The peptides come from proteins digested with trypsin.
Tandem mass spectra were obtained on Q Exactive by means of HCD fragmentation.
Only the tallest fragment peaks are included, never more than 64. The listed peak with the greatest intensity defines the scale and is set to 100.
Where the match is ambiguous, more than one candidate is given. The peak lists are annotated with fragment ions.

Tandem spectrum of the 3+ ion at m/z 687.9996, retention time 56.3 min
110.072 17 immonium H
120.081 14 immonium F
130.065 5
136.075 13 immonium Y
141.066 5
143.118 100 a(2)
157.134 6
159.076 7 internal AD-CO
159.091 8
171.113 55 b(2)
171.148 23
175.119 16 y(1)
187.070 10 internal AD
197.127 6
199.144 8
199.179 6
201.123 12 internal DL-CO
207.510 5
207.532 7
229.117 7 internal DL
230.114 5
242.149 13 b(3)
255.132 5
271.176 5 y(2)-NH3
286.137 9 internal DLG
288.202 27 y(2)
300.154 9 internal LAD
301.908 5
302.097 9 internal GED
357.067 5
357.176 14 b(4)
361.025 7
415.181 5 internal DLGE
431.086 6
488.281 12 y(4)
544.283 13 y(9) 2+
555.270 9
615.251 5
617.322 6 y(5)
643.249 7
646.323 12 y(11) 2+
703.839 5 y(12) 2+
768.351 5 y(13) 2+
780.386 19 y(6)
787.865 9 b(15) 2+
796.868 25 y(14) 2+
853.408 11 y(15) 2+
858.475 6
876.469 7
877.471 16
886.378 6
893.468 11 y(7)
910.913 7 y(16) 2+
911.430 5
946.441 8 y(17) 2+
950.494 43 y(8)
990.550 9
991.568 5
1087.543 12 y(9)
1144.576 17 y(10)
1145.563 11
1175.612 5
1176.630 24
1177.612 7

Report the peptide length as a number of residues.
A total of 19 residues.

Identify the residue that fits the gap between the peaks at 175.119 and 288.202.
Observed 113.083, residue mass 113.084, matched to leucine or isoleucine (L/I).

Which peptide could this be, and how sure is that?
1. GLADLGEDFGHGLYEAELR [very high, 99%]

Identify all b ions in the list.
b2, b3, b4 and b15.

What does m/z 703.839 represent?
The annotation at m/z 703.839 is y(12) 2+, which stands for the last 12 residues (DFGHGLYEAELR), charge 2+.

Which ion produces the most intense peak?
The signal at m/z 143.118 is annotated a(2): the first 2 residues (GL), charge 1+, minus CO.

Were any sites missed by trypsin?
None were missed.